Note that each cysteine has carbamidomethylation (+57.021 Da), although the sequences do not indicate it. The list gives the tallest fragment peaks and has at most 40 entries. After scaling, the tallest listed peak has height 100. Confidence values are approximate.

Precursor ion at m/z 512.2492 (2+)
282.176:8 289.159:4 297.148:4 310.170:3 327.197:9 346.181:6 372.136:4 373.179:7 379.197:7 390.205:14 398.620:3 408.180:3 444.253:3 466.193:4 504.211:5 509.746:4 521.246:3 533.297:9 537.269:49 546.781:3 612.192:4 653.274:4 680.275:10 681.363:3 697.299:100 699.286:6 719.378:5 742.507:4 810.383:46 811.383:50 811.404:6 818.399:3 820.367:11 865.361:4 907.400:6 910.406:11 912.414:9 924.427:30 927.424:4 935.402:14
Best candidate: VNLCFTNR (confidence 99%)
Theoretical neutral mass: 1022.4967 Da
Intensity explained: 58%
Backbone bonds with an ion: 6 of 7
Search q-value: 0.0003
Neutral mass: 1022.484 Da
Residues the ladder does not order: N7-R8
Ions assigned:
697.299,y(5)
537.269,y(4)
810.383,y(6)
924.427,y(7)
390.205,y(3)
680.275,y(5)-NH3
327.197,b(3)
373.179,y(3)-NH3
907.400,y(7)-NH3
289.159,y(2)
310.170,b(3)-NH3

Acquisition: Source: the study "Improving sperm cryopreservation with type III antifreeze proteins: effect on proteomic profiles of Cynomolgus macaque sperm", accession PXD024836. Digested with trypsin. What were the spectra measured on? timsTOF Pro.